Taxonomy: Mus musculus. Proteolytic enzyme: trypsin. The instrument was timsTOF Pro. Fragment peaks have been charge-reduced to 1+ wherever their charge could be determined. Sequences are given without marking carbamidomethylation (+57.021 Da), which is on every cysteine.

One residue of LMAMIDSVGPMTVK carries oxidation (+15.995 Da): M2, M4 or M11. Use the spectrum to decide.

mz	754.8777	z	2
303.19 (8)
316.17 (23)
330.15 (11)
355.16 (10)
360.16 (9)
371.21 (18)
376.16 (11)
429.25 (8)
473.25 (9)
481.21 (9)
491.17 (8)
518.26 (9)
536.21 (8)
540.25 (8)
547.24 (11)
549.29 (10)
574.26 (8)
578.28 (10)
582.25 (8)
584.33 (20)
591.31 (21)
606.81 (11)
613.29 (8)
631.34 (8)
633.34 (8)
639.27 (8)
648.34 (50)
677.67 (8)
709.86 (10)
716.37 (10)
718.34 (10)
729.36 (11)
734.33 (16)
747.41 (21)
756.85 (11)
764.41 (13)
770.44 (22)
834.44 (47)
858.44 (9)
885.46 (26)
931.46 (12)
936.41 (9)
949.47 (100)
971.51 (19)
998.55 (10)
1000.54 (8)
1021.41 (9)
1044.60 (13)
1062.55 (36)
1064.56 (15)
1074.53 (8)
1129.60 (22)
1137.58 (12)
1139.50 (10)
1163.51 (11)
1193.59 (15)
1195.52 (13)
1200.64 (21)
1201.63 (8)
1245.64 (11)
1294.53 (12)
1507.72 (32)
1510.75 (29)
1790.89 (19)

The modification resides on M11; written in full, LMAMIDSVGPM(+15.99)TVK. Agreement with y6 at 648.34, y8 at 834.44 and y9 at 949.47 is found for M11 but not for M4. When tested against y6 at 648.34, y8 at 834.44 and y9 at 949.47, the placement at M11 holds and the placement at M2 does not.

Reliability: 99%
Fragment assignments: 591.31 -> y5; 648.34 -> y6; 747.41 -> y7; 834.44 -> y8; 949.47 -> y9; 1062.55 -> y10; 1193.59 -> y11; 316.17 -> b3; 770.44 -> y8-64; 931.46 -> y9-18; 998.55 -> y10-64; 360.16 -> internal-MID